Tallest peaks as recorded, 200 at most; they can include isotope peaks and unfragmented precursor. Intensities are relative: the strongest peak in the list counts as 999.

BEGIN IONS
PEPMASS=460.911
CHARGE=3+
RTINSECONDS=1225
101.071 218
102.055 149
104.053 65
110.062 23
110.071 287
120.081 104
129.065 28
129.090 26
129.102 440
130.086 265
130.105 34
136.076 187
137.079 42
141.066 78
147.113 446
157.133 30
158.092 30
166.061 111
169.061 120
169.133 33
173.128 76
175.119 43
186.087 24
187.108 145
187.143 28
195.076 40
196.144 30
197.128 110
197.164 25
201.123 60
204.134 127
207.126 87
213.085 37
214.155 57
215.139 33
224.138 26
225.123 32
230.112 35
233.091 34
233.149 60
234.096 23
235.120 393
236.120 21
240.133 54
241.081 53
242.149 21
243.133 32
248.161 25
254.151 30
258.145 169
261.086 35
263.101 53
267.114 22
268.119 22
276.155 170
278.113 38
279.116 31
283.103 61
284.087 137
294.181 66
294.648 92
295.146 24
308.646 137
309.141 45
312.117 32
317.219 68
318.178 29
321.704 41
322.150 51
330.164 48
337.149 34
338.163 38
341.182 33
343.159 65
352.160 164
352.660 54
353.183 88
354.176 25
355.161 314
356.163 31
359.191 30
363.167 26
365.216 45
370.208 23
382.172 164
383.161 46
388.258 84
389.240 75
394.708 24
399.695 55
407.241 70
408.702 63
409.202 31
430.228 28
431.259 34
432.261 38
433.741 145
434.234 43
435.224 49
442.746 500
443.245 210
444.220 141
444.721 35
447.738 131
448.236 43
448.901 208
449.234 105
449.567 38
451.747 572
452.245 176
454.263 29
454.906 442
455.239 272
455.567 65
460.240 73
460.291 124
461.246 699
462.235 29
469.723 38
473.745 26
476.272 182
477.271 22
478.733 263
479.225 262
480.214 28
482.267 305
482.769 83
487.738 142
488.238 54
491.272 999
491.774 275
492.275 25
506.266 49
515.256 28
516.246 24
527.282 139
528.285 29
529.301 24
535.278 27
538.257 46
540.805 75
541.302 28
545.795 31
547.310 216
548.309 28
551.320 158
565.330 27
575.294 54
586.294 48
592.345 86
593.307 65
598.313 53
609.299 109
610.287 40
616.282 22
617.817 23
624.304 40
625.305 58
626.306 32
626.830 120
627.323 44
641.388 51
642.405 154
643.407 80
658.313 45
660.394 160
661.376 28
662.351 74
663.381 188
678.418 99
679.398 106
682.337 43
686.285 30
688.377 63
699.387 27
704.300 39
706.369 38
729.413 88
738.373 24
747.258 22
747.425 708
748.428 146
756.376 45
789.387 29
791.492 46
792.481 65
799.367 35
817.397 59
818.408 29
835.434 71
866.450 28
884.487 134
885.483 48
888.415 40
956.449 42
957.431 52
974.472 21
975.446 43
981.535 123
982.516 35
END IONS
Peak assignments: 147.113 = y1, 276.155 = y2, 389.240 = y3, 476.272 = y4, 547.310 = y5, 660.394 = y6, 747.425 = y7, 884.487 = y8, 442.746 = y8^2, 981.535 = y9, 491.272 = y9^2, 540.805 = y10^2, 626.830 = y12^2, 186.087 = b2, 129.102 = y1-H2O, 130.086 = y1-NH3, 258.145 = y2-H2O, 529.301 = y5-H2O, 729.413 = y7-H2O, 433.741 = y8-H2O^2, 434.234 = y8-NH3^2, 482.267 = y9-H2O^2, 169.061 = b2-NH3, 283.103 = b3-H2O, 284.087 = b3-NH3, 382.172 = b4-H2O, 479.225 = b5-H2O, 480.214 = b5-NH3, 616.282 = b6-H2O, 308.646 = b6-H2O^2, 309.141 = b6-NH3^2, 704.300 = b7-NH3, 352.160 = b7-H2O^2, 408.702 = b8-H2O^2, 888.415 = b9-NH3, 444.220 = b9-H2O^2, 974.472 = b10-H2O, 975.446 = b10-NH3, 487.738 = b10-H2O^2, 609.299 = b12-NH3^2, 101.071 = a1, 158.092 = a2, 454.906 = precursor-H2O^3, 169.133 = int VP-CO, 173.128 = int SL-CO, 197.128 = int VP, 201.123 = int SL, 207.126 = int PH-CO, 215.139 = int IE-CO, 225.123 = int IE-H2O, 235.120 = int PH, 243.133 = int IE, 322.150 = int PHS, 330.164 = int SIE, 359.191 = int SLAS, 593.307 = int PHSLAS, 102.055 = imm E, 110.071 = imm H, 130.105 = y1-H2O+i, 352.660 = b7-H2O^2+i, 409.202 = b8-H2O^2+i, 443.245 = y8^2+i, 444.721 = b9-H2O^2+i, 455.239 = precursor-H2O^3+i, 477.271 = y4+i, 482.769 = y9-H2O^2+i, 488.238 = b10-H2O^2+i, 491.774 = y9^2+i, 492.275 = y9^2+2i, 548.309 = y5+i, 748.428 = y7+i, 885.483 = y8+i
Interpretation: QGDVPHSLASIEK
P(correct): 99%
PTMs: none
Molecular formula: C59H97N17O21
Share of listed intensity explained: 55%
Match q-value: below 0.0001
Protein's organism: Cellulophaga lytica
Stretches of unproven order: none

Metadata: The study covers Cellulophaga lytica and Pseudosulfitobacter pseudonitzschiae. Sample details: material: cells from agar colonies; medium: RMAR agar (1.2% agar). Digestion of the proteins employed trypsin. These are HCD spectra acquired on Orbitrap Exploris 480.